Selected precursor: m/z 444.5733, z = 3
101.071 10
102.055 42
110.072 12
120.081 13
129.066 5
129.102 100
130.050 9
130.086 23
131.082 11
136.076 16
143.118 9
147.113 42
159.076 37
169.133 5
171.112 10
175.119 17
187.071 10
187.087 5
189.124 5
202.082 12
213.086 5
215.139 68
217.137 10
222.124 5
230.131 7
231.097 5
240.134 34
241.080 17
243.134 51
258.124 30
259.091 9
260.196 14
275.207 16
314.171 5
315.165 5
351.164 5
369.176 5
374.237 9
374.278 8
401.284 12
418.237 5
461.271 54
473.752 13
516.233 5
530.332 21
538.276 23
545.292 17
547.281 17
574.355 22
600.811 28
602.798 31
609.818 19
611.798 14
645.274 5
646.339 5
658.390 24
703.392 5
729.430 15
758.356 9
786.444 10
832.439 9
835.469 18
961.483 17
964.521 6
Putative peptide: LEKEEEISNLK
Conf.: confident, 99%
Modified residues: none
Share of listed intensity explained: 49%
Protein match: Rho-associated protein kinase 1 (ROCK1, Q13464)
Location: 975-985
Species: Homo sapiens
Residues whose order the peaks leave open: none
Ions assigned:
y1 147.11
y2 260.20
y3 374.24
y4 461.27
y5 574.36
y6 703.39
y7 832.44
y8 961.48
y9++ 545.29
y10++ 609.82
b2 243.13
b6 758.36
y1-H2O 129.10
y1-NH3 130.09
y10-H2O++ 600.81
a2 215.14
int. ISN 315.17
int. EKEE 516.23
imm. E 102.06

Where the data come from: This sample is of Homo sapiens origin. Sample details: material: peripheral blood mononuclear cell nuclear extract; treatment: none (nuclear proteome); extract: nuclear extract, FASP digest; method: label-free, SAX fractionation; fraction: SAX pH 8. Cleavage enzyme: trypsin. Which fragmentation method? HCD.